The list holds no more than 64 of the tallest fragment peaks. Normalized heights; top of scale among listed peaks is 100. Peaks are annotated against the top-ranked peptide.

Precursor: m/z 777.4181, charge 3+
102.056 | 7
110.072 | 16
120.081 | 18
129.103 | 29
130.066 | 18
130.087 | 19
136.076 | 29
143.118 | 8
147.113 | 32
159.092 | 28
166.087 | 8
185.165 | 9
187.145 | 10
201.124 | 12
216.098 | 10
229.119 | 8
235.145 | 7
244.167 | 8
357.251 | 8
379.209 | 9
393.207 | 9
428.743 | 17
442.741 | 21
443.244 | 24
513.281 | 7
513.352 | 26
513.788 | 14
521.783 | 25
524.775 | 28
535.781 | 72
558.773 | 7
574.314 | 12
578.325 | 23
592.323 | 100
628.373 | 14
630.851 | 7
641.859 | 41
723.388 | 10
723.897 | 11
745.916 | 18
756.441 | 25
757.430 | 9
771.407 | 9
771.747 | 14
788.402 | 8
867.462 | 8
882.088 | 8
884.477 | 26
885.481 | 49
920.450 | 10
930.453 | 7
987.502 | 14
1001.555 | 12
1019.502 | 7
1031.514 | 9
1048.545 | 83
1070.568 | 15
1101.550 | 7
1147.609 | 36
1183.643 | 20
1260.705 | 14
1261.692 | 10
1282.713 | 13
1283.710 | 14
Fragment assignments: y1 +K = 147.113 | y3 +PL = 357.251 | y4 +R = 513.352 | y5 +D = 628.373 | y6 +Q = 756.441 | y7 +E = 885.481 | y7++ = 443.244 | y8 +Y = 1048.545 | y8++ = 524.775 | y9 +V = 1147.609 | y9++ = 574.314 | y10 +L = 1260.705 | y10++ = 630.851 | y11++ +W = 723.897 | b3 +GTG = 216.098 | b7++ = 393.207 | b8 +V = 884.477 | b8++ = 442.741 | b9 +W = 1070.568 | b9++ = 535.781 | b10 +L = 1183.643 | b10++ = 592.323 | b11 +V = 1282.713 | b11++ = 641.859 | b12++ +Y = 723.388 | b16++ = 987.502 | y1-H2O = 129.103 | y1-NH3 = 130.087 | y8-NH3 = 1031.514 | parent-H2O+++ = 771.407 | parent-NH3+++ = 771.747 | immonium E = 102.056 | immonium H = 110.072 | immonium Y = 136.076 | immonium W = 159.092 | b11 isotope = 1283.710
Candidate sequences:
  GTGLHRYVWLVYEQDRPLK, firm, 99%
PTMs: none | Elemental formula: C108H164N30O28 | Error: -0.3 ppm | Backbone bonds with an ion: 12 of 18 | Observed mass: 2329.232 Da

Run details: The specimen is from Homo sapiens. Recorded for this sample: method: Q Exactive, LC-MS/MS. enzyme=trypsin. Fragmentation used: HCD.